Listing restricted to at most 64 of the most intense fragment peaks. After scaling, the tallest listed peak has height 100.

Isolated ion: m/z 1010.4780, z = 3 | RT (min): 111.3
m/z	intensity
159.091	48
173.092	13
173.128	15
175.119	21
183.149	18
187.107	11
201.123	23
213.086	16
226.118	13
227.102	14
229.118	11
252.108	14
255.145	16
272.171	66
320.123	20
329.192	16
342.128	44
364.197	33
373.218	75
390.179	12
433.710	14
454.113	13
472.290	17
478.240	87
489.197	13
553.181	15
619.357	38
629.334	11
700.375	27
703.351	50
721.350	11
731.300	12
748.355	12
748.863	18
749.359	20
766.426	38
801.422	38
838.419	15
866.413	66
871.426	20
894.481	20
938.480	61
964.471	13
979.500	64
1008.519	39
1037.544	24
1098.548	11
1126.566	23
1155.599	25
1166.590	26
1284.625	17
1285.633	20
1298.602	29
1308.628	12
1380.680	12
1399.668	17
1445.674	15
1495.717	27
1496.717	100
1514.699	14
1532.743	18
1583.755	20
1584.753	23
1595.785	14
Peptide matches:
- (carb)-ALHNPQYIFGDFSPDEFNQFFVTPR [about even, 55%]
Observed mass: 3028.412 Da
Peak identities: 175.119 = y_1+ | 255.145 = y_2-NH3+ | 272.171 = y_2+ | 320.123 = int(FGD) | 342.128 = int(PDE) | 373.218 = y_3+ | 390.179 = int(FNQ) | 472.290 = y_4+ | 489.197 = int(PDEF) | 619.357 = y_5+ | 731.300 = int(PDEFNQ) | 748.863 = y_12++ | 749.359 = y_12++ isotope | 766.426 = y_6+ | 894.481 = y_7+ | 1008.519 = y_8+ | 1155.599 = y_9+ | 1166.590 = b_10-H2O+ | 1284.625 = y_10+ | 1285.633 = y_10+ isotope | 1399.668 = y_11+ | 1496.717 = y_12+ | 1583.755 = y_13+ | 1584.753 = y_13+ isotope

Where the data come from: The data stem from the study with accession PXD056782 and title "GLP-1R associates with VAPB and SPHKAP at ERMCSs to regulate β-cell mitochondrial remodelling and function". The specimen is from Rattus norvegicus. Enzyme used for proteolysis: trypsin. The mass spectrometer used was Q Exactive, with HCD as the fragmentation method.